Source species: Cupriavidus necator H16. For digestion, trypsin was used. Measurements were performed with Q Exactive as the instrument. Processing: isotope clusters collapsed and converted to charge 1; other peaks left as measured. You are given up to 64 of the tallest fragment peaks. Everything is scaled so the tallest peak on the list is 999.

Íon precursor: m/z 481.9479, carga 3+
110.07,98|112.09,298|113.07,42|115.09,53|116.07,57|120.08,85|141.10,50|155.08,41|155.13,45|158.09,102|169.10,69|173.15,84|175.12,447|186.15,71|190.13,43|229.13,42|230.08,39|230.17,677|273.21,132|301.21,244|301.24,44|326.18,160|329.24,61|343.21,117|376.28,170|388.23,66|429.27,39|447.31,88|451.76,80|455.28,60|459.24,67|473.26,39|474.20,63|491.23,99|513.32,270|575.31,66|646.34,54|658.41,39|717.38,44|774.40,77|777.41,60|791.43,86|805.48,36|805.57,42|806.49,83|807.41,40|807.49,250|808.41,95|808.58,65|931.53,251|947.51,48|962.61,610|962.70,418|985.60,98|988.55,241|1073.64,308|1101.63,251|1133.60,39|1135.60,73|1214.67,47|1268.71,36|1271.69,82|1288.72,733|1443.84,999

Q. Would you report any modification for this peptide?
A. Yes, the peptide carries a TMT 6/10/11-plex tag on the N-terminus and a TMT 6/10/11-plex tag on K3.

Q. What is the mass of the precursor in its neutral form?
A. 1442.822 Da, obtained as 3 × (m/z − 1.00728).

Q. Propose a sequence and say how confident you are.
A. {"[+229.1629]-NDK[+229.1629]DGIPAR": "near certain"}

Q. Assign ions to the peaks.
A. 1443.84 = precursor, 230.17 = tag ion, 175.12 = y1, 1073.64 = a6, 112.09 = Imm-R-NH3, 513.32 = y5, 931.53 = b4, 1101.63 = b6, 988.55 = b5, 326.18 = y3-NH3, 343.21 = y3, 158.09 = y1-NH3, 985.60 = y7, 459.24 = b2, 229.13 = y2-NH3

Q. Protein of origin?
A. Large ribosomal subunit protein uL2 (rplB, Q0K622), residues 70 to 78.

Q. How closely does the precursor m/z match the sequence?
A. Error in ppm: -2.0 (calculated m/z 481.9489).